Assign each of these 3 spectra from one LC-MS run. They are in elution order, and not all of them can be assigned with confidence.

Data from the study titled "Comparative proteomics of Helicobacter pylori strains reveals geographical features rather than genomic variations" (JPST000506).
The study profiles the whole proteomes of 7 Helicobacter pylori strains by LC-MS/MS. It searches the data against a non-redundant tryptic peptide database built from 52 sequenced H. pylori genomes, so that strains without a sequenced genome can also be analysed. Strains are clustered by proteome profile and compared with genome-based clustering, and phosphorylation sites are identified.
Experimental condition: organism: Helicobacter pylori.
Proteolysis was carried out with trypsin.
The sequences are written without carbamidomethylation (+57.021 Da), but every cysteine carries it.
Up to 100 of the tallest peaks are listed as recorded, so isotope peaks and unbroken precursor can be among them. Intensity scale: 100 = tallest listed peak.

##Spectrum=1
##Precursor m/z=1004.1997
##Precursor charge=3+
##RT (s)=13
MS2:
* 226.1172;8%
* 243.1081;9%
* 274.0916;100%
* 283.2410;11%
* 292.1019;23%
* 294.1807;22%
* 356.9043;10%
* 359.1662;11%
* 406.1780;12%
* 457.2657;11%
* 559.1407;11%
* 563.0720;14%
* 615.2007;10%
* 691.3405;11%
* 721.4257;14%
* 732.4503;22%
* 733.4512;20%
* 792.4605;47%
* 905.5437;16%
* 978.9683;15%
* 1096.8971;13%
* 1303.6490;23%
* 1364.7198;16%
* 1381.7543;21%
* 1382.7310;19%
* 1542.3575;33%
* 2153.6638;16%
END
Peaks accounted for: 294.1807: y2+; 721.4257: y6+; 792.4605: y7+; 905.5437: y8+; 1381.7543: y12+; 1364.7198: y12-NH3+
Peptide candidates:
1. TLPSVTGVLNQYNEIAYNQLATNIVFK (confidence 60%)

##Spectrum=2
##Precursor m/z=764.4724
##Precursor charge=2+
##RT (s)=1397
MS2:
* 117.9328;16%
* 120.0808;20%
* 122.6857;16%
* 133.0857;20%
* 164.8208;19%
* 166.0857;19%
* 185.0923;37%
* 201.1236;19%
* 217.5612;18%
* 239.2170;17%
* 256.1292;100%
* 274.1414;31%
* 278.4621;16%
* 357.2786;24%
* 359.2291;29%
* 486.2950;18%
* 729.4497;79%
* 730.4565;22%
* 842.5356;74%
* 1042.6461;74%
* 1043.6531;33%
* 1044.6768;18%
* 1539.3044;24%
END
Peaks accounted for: 729.4497: y7+; 842.5356: y8+; 1042.6461: y10+; 274.1414: b3+; 486.2950: b5+; 185.0923: b2-H2O+; 256.1292: b3-H2O+; 201.1236: SL internal; 730.4565: y7+ M+1; 1043.6531: y10+ M+1
Peptide candidates:
1. TTALVSLIGAIDLLK (confidence 90%)

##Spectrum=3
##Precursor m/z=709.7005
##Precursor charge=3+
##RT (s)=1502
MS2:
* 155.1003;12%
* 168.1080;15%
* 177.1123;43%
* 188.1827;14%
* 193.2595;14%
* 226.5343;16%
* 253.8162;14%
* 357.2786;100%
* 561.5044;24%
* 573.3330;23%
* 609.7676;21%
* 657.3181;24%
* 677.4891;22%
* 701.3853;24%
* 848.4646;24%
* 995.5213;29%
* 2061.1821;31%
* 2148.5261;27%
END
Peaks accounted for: 573.3330: y5+; 701.3853: y6+; 848.4646: y7+; 995.5213: y8+; 657.3181: b6+
Peptide candidates:
1. NSLLDNIQAYFFQAQNIK (confidence 90%)